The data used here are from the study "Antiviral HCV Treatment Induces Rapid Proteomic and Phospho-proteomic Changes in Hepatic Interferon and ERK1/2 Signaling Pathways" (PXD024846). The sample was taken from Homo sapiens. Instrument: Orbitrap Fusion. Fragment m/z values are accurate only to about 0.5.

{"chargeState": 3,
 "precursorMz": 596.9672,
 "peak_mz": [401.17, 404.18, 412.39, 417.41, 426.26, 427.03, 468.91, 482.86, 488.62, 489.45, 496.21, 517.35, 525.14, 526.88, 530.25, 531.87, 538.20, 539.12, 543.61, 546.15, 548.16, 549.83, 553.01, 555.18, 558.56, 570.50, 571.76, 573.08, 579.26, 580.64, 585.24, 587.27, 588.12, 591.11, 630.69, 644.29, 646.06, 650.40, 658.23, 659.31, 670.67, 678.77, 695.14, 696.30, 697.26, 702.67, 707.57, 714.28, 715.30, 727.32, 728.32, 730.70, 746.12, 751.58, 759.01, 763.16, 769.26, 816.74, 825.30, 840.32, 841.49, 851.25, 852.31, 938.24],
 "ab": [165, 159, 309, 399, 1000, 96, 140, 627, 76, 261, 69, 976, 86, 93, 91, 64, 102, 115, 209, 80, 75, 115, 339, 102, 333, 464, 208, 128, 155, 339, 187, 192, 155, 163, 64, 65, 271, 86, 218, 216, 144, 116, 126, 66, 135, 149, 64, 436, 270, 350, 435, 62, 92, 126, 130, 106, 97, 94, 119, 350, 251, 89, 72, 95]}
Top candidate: (+229.16)-YGYTHLS(+79.97)AGELLR (0.99)
Modifications: a TMT 6/10/11-plex tag on the N-terminus and phosphorylation on S7
Bond coverage: 8 of 12
Protein match: UMP-CMP kinase (CMPK1, P30085)
Residues the ladder does not order: Y1-T4, L12-R13
Peak assignments: y3 = 401.17, b5^2 = 426.26, b6^2 = 482.86, b7-H3PO4^2 = 517.35, y4 = 530.25, y9^2 = 538.20, b8-H3PO4^2 = 553.01, a3 = 585.24, y5 = 587.27, prec-H2O^3 = 591.11, y6 = 658.23, b4 = 714.28, b11^2 = 751.58, b12-H3PO4^2 = 759.01, y7 = 825.30, b5 = 851.25, y8 = 938.24